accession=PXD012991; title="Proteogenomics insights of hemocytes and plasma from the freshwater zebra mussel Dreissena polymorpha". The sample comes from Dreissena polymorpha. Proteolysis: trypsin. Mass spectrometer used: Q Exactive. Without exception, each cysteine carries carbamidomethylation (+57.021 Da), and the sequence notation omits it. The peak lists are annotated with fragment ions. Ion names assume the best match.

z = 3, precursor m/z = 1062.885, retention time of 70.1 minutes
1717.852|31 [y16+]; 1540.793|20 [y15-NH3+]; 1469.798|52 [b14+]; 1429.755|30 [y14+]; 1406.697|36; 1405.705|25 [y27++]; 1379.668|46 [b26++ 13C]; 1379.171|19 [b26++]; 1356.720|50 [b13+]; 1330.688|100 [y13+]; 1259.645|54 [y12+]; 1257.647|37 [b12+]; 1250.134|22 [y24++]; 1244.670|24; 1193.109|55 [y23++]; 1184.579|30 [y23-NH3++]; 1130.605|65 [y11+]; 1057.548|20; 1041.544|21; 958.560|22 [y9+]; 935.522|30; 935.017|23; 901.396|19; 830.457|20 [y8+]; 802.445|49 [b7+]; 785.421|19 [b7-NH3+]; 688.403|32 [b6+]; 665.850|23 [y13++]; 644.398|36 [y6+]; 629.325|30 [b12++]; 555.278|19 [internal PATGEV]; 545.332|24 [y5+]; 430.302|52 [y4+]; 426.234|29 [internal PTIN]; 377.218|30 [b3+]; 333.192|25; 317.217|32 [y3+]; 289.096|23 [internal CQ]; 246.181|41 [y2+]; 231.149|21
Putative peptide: KTFPTINPATGEVICQVAEGDKADVDLAVK [firm, 99%]
Mods: only the fixed ones
Formula: C139H228N36O47S
Theoretical neutral mass: 3185.6278 Da
Explained intensity: 84%